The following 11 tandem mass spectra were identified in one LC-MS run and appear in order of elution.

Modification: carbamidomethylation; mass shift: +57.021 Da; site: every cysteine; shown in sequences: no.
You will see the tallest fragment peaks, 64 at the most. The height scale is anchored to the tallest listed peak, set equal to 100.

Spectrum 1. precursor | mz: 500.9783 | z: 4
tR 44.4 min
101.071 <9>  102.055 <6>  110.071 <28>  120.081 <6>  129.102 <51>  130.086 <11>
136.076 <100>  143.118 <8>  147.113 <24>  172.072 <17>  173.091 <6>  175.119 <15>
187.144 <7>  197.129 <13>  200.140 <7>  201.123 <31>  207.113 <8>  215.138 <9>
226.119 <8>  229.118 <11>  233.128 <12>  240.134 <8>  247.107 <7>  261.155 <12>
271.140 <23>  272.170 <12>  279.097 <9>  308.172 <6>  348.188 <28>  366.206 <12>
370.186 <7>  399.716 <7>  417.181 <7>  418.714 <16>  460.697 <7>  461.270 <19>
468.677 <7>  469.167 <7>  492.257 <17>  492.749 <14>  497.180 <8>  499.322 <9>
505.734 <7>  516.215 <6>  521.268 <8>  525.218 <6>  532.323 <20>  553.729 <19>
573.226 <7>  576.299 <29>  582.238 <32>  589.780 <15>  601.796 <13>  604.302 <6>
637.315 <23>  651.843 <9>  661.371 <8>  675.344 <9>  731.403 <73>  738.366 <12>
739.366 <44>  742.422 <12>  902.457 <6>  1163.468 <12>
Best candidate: GIHGEHSDSEGGVYDISNK (confidence 0.99)
Intensity explained: 52% | Bond coverage: 12 of 18 | Protein match: Arginine kinase (DPMN_052597, A0A9D4CLS7) | Stretches of unproven order: G1-H3, G4-D8
Peaks accounted for: {"immonium Y": 136.076, "y(1)-H2O+": 129.102, "y(6)+": 739.366, "b(12)++": 582.238, "internal-IS": 201.123, "y(5)+": 576.299, "y(3)+": 348.188, "immonium H": 110.071, "y(1)+": 147.113, "b(11)++": 553.729, "y(4)+": 461.270, "y(2)+": 261.155, "b(12)+": 1163.468, "internal-DI": 229.118, "y(1)-NH3+": 130.086, "internal-YD": 279.097, "a(2)+": 143.118, "b(8)++": 417.181, "internal-EHSD": 469.167, "b(9)++": 460.697, "y(6)++": 370.186, "b(10)++": 525.218, "immonium E": 102.055, "b(10)-H2O++": 516.215, "b(3)+": 308.172}

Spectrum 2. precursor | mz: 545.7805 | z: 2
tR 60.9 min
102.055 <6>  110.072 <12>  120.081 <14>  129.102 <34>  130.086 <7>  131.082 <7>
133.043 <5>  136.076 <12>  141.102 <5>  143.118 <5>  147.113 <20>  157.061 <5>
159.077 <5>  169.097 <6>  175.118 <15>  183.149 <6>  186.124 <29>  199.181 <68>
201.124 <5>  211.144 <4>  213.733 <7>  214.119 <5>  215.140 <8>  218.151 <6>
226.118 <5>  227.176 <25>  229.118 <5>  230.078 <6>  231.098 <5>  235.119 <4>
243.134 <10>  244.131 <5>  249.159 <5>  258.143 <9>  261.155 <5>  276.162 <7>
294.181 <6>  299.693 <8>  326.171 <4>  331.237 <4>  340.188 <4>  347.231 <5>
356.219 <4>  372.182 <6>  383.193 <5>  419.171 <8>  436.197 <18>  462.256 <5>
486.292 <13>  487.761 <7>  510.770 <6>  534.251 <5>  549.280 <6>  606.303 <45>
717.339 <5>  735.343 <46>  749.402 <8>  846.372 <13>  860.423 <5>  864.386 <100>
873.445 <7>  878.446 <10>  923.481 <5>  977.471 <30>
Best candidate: ILEEGICTR (confidence 0.99)
Intensity explained: 53% | Bond coverage: 7 of 8 | Protein match: Peroxisomal bifunctional enzyme (DPMN_149444, A0A9D4FCQ3) | Stretches of unproven order: C7-T8
Peaks accounted for: {"y(7)+": 864.386, "a(2)+": 199.181, "y(6)+": 735.343, "y(5)+": 606.303, "y(8)+": 977.471, "b(2)+": 227.176, "y(3)+": 436.197, "y(1)+": 175.118, "y(7)-H2O+": 846.372, "internal-LE": 243.134, "internal-LE-CO": 215.140, "y(3)-NH3+": 419.171, "immonium E": 102.055, "y(4)+": 549.280, "immonium C(cam)": 133.043, "y(6)-H2O+": 717.339, "b(3)+": 356.219}

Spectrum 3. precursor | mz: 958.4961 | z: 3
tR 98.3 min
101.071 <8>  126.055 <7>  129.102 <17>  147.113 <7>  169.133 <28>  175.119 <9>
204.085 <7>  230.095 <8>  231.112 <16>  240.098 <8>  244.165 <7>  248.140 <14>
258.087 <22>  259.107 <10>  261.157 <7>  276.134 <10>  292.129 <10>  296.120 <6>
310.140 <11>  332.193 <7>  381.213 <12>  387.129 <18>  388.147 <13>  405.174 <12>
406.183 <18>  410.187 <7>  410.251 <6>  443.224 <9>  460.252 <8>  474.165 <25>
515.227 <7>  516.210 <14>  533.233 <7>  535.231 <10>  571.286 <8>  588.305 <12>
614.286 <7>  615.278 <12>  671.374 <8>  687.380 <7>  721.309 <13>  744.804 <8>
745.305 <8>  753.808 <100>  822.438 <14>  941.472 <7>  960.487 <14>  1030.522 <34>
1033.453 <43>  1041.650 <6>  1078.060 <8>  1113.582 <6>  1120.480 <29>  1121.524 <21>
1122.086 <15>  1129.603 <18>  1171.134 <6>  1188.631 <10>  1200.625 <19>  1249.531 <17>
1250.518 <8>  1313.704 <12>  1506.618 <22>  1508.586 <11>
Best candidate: QFEQVSGNLASGDKVLAVAGSQVQQANK (confidence 0.99)
Intensity explained: 34% | Bond coverage: 14 of 27 | Protein match: Beta-catenin-interacting ICAT domain-containing protein (DPMN_118821, A0A9D4GKS9) | Stretches of unproven order: Q1-F2, V5-S6, G7-V15, A19-Q22
Peaks accounted for: {"y(10)+": 1030.522, "y(12)+": 1200.625, "y(11)+": 1129.603, "y(1)-H2O+": 129.102, "b(4)-NH3+": 516.210, "a(2)+": 248.140, "b(3)-NH3+": 388.147, "y(13)+": 1313.704, "b(3)+": 405.174, "y(5)+": 588.305, "b(5)-NH3+": 615.278, "b(2)-NH3+": 259.107, "b(2)+": 276.134, "y(4)-NH3+": 443.224, "y(5)-NH3+": 571.286, "y(4)+": 460.252, "y(22)++": 1078.060, "a(1)+": 101.071, "b(4)-H2O+": 515.227, "y(1)+": 147.113, "b(4)+": 533.233, "y(6)+": 687.380, "b(5)-H2O+": 614.286, "y(3)+": 332.193, "y(9)-H2O+": 941.472, "y(2)+": 261.157, "y(24)++": 1171.134}

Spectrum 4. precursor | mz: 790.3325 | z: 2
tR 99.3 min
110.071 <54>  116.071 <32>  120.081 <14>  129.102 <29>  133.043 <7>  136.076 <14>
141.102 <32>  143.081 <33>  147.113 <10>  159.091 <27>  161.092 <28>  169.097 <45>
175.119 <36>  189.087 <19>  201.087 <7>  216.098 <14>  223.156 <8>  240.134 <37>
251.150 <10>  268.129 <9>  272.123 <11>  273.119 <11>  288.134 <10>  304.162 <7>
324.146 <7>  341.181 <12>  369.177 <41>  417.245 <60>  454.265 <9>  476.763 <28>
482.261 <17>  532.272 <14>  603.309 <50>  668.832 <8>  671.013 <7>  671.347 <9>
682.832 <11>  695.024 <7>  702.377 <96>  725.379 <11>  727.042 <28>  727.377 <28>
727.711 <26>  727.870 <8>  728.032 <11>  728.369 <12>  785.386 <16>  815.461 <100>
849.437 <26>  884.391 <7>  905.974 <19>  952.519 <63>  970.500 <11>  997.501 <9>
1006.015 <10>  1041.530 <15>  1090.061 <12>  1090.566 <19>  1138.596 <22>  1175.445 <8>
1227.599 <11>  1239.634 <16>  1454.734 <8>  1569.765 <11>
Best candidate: FGTVCMFMSENEK (confidence 0.90)
Intensity explained: 6% | Bond coverage: 3 of 12 | Protein match: RNA-polymerase II-associated protein 3-like C-terminal domain-containing protein (DPMN_057834, A0A9D4HER0) | Stretches of unproven order: F1-V4, C5-M6, F7-E12
Peaks accounted for: {"y(1)-H2O+": 129.102, "immonium F": 120.081, "b(3)-H2O+": 288.134, "y(1)+": 147.113, "y(9)+": 1175.445, "y(7)+": 884.391, "immonium C(cam)": 133.043}

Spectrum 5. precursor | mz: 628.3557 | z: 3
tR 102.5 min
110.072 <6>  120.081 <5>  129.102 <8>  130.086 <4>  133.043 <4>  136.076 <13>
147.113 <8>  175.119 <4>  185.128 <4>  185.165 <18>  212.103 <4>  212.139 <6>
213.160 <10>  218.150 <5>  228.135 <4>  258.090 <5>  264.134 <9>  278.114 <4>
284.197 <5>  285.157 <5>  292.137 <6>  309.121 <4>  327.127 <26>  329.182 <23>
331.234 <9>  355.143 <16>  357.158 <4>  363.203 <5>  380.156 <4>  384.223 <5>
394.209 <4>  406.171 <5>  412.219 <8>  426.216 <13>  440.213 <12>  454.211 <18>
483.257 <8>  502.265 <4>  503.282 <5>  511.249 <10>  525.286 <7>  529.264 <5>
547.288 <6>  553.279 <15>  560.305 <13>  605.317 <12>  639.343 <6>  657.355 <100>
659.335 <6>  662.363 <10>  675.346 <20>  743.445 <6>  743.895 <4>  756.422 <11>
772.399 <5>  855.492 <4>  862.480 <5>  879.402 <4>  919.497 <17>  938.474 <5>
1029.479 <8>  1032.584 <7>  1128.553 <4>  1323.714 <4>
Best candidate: IVAIYPGHLGPVYSLQR (confidence 0.99)
Intensity explained: 19% | Bond coverage: 8 of 16 | Protein match: Dynein intermediate chain 3, ciliary (DPMN_181571, A0A9D4DEQ3) | Stretches of unproven order: I1-V2, P6-H8, P11-Q16
Peaks accounted for: {"a(2)+": 185.165, "y(8)+": 919.497, "immonium Y": 136.076, "y(11)-NH3++": 605.317, "y(12)++": 662.363, "b(2)+": 213.160, "y(9)+": 1032.584, "immonium H": 110.072, "b(3)+": 284.197, "y(7)+": 862.480, "y(12)+": 1323.714, "y(13)++": 743.895, "y(1)+": 175.119}
Apparently also in the isolation window: VGINYQPPCVVPGGDLAK (3+), giving y(1)+ 147.113, y(2)+ 218.150, y(3)+ 331.234, b(4)+ 384.223, y(5)+ 503.282, b(5)+ 547.288, y(6)+ 560.305, y(7)+ 657.355, b(6)+ 675.346, y(8)+ 756.422, b(7)+ 772.399, y(9)+ 855.492, b(9)+ 1029.479, b(10)+ 1128.553

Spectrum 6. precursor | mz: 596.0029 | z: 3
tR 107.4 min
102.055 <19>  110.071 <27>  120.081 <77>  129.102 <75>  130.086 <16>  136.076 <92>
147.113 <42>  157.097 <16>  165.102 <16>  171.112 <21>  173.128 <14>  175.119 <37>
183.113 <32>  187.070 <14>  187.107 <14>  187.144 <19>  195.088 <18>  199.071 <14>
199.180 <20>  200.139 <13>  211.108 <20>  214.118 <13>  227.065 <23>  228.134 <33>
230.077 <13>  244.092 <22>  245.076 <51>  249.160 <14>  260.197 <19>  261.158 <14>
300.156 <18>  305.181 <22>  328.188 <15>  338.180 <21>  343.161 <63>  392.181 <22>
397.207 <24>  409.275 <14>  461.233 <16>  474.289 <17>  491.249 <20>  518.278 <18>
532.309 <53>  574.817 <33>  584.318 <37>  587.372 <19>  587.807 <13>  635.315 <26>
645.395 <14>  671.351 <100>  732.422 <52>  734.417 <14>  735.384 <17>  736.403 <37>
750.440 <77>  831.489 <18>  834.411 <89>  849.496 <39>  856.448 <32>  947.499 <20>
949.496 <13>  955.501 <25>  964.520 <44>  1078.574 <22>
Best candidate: AKGEILDEVVSLGAVSAK (confidence 0.90)
Intensity explained: 30% | Bond coverage: 8 of 17 | Protein match: Dynamin-like GTPase OPA1, mitochondrial (DPMN_131210, A0A9D4H466) | Stretches of unproven order: A1-K2, G3-E8, G13-V15, S16-A17
Peaks accounted for: {"b(3)-H2O++": 120.081, "y(1)-H2O+": 129.102, "y(6)+": 532.309, "y(8)+": 732.422, "y(1)+": 147.113, "internal-GAV": 228.134, "b(8)+": 856.448, "b(2)-NH3+": 183.113, "b(9)+": 955.501, "y(3)+": 305.181, "immonium E": 102.055, "y(9)+": 831.489, "internal-GEI": 300.156, "y(1)-NH3+": 130.086, "internal-EVV": 328.188, "y(7)+": 645.395, "b(2)+": 200.139}

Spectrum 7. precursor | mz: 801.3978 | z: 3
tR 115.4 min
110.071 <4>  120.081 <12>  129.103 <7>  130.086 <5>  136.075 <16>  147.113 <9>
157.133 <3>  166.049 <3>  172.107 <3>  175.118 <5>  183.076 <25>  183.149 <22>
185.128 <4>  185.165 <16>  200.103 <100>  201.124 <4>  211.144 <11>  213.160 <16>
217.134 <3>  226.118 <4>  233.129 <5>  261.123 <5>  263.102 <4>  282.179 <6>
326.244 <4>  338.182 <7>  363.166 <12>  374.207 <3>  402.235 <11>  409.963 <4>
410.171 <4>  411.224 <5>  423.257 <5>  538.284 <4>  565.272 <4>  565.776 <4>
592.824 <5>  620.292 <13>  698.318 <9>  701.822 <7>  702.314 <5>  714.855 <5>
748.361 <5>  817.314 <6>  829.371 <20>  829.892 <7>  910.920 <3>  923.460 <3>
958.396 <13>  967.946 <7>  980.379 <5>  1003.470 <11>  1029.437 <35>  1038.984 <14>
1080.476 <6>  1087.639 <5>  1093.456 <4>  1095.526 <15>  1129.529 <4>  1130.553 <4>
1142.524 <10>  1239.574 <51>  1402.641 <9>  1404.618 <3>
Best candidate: VILAANYGGDEDRYATLLEYR (confidence 0.90)
Intensity explained: 19% | Bond coverage: 9 of 20 | Protein match: Kyphoscoliosis peptidase (DPMN_105986, A0A9D4QHZ4) | Stretches of unproven order: V1-I2, Y7-D10, E11-D12, R13-E19
Peaks accounted for: {"b(2)+": 213.160, "a(2)+": 185.165, "immonium Y": 136.075, "y(19)++": 1095.526, "y(18)++": 1038.984, "y(17)++": 1003.470, "y(16)++": 967.946, "y(2)+": 338.182, "y(9)++": 592.824, "y(11)++": 714.855, "y(1)+": 175.118, "b(3)+": 326.244, "y(15)++": 910.920}

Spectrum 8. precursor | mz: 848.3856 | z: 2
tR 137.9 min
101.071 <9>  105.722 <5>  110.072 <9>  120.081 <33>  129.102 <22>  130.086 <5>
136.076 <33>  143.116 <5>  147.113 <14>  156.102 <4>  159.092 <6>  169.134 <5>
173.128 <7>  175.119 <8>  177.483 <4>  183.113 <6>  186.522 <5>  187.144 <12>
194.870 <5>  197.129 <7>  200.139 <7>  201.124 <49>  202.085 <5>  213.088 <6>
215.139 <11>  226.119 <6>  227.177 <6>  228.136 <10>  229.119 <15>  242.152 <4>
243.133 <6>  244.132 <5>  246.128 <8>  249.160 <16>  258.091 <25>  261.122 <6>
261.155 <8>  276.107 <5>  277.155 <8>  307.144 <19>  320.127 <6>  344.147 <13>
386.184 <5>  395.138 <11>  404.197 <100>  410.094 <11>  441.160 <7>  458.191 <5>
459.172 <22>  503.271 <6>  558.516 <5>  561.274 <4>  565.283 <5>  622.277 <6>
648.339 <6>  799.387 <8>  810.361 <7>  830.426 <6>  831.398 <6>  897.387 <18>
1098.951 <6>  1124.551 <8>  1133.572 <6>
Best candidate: DIDDLNISCFVPCK (confidence 0.99)
Intensity explained: 59% | Bond coverage: 9 of 13 | Protein match: S1 motif domain-containing protein (DPMN_137923, A0A9D4G6N8) | Stretches of unproven order: D1-I2, L5-I7, C9-F10
Peaks accounted for: {"y(3)+": 404.197, "a(2)+": 201.124, "immonium F": 120.081, "internal-PC": 258.091, "y(1)-H2O+": 129.102, "b(4)+": 459.172, "y(2)+": 307.144, "y(7)+": 897.387, "b(2)+": 229.119, "y(1)+": 147.113, "b(3)+": 344.147, "internal-SCF": 395.138, "internal-LN": 228.136, "b(7)+": 799.387, "y(6)+": 810.361, "b(4)-H2O+": 441.160, "internal-LN-CO": 200.139, "internal-VP": 197.129, "y(4)+": 503.271, "internal-DDLN": 458.191, "y(3)-H2O+": 386.184, "internal-VP-CO": 169.134, "y(1)-NH3+": 130.086}

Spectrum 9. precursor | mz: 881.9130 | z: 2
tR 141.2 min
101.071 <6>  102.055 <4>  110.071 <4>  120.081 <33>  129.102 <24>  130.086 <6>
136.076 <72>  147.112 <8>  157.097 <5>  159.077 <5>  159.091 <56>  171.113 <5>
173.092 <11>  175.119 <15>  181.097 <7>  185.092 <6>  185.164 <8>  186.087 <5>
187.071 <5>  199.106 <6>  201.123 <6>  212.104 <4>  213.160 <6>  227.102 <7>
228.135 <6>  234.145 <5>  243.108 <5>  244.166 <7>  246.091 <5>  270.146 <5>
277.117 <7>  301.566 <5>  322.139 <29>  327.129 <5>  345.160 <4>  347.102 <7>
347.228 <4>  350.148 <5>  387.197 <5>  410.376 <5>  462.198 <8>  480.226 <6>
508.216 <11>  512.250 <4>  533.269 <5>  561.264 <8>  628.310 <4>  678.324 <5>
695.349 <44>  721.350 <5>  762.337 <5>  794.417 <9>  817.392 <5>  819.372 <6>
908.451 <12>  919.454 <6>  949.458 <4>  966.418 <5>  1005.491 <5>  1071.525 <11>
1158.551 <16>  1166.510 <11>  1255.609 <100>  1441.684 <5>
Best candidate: TGYWPSYNVPFFER (confidence 0.99)
Intensity explained: 67% | Bond coverage: 9 of 13 | Protein match: Phospholipase B-like (DPMN_026783, A0A9D4LSB4) | Stretches of unproven order: T1-G2, P10-E13
Peaks accounted for: {"y(10)+": 1255.609, "immonium Y": 136.076, "immonium W": 159.091, "y(5)+": 695.349, "immonium F": 120.081, "b(3)+": 322.139, "y(9)+": 1158.551, "y(1)+": 175.119, "y(7)+": 908.451, "y(8)+": 1071.525, "b(4)+": 508.216, "y(6)+": 794.417, "internal-PSYNV": 561.264, "internal-PSYN": 462.198, "internal-FE": 277.117, "a(4)+": 480.226, "internal-PS": 185.092, "b(2)+": 159.077, "y(5)-NH3+": 678.324, "internal-YW": 350.148, "y(11)++": 721.350, "internal-PS-CO": 157.097, "y(11)+": 1441.684, "immonium E": 102.055, "y(10)++": 628.310}

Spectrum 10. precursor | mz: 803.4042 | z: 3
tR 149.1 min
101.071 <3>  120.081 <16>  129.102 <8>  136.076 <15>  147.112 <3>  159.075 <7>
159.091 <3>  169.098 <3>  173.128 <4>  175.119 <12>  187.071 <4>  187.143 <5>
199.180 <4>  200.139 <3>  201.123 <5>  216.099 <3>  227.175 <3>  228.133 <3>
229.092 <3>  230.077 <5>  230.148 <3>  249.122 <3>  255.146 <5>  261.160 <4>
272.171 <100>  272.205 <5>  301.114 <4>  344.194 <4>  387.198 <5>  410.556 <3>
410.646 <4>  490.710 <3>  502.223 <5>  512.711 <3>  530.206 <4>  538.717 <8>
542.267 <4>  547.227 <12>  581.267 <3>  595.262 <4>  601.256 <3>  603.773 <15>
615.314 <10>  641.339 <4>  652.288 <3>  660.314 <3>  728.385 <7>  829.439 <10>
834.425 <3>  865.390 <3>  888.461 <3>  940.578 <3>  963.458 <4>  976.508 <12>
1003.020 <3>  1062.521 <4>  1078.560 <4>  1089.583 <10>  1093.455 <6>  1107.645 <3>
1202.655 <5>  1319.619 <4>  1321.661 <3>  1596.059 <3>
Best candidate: NDNKETYNNLLLFTILDDPR (confidence 0.99)
Intensity explained: 69% | Bond coverage: 13 of 19 | Protein match: SH3 domain-containing protein (DPMN_053680, A0A9D4HP23) | Stretches of unproven order: N1-D2, N3-E5, T6-N9
Peaks accounted for: {"y(2)+": 272.171, "immonium F": 120.081, "immonium Y": 136.076, "b(10)++": 603.773, "y(8)+": 976.508, "y(1)+": 175.119, "b(9)++": 547.227, "y(5)+": 615.314, "y(9)+": 1089.583, "y(7)+": 829.439, "b(9)-NH3++": 538.717, "y(6)+": 728.385, "b(9)+": 1093.455, "y(2)-NH3+": 255.146, "b(2)+": 230.077, "y(3)+": 387.198, "y(4)+": 502.223, "b(11)+": 1319.619, "internal-LL-CO": 199.180, "internal-LF": 261.160, "b(10)-NH3++": 595.262, "internal-NL": 228.133, "internal-NL-CO": 200.139, "internal-NN": 229.092, "b(5)+": 601.256, "internal-LL": 227.175, "b(11)++": 660.314, "internal-FT": 249.122, "b(15)-H2O++": 888.461}

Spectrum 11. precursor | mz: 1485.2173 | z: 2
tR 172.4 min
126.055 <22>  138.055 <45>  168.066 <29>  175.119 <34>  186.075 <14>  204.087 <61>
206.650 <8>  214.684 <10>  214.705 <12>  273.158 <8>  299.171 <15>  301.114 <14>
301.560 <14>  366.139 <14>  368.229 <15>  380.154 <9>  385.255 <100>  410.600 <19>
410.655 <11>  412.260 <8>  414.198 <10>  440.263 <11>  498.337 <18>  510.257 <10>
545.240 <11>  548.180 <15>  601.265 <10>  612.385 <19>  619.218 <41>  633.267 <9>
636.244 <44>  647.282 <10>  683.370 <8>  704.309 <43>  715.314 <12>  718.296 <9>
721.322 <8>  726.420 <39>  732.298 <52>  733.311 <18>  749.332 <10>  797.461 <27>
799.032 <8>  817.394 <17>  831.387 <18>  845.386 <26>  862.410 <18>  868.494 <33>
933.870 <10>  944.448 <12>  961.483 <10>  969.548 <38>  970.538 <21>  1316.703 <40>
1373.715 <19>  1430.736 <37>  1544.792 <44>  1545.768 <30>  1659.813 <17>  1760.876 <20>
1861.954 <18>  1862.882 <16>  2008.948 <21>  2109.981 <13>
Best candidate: GFMDNALLVFTTDNGGPSYTAANNLPLR (confidence 0.90)
Intensity explained: 57% | Bond coverage: 18 of 27 | Protein match: Sulfatase N-terminal domain-containing protein (DPMN_016123, A0A9D4N937) | Stretches of unproven order: G1-A6, F10-T11, P17-Y19, P26-L27
Peaks accounted for: {"y(3)+": 385.255, "b(7)-NH3+": 732.298, "y(15)+": 1544.792, "b(6)+": 636.244, "b(6)-NH3+": 619.218, "y(12)+": 1316.703, "y(6)+": 726.420, "y(9)+": 969.548, "y(14)+": 1430.736, "y(1)+": 175.119, "y(8)+": 868.494, "y(7)+": 797.461, "b(8)-NH3+": 845.386, "y(19)+": 2008.948, "y(17)+": 1760.876, "y(5)+": 612.385, "y(13)+": 1373.715, "y(4)+": 498.337, "b(8)+": 862.410, "y(16)+": 1659.813, "b(5)-NH3+": 548.180, "internal-NAL": 299.171, "y(3)-NH3+": 368.229, "internal-DNA": 301.114, "b(9)-NH3+": 944.448, "b(9)+": 961.483, "b(7)+": 749.332, "internal-DNAL": 414.198}

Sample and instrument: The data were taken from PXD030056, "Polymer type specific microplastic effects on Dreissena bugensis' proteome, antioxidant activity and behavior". Origin (species): Dreissena rostriformis bugensis. Experimental condition: material: digestive gland. Protease for the digest: trypsin. Data were collected on Q Exactive HF-X.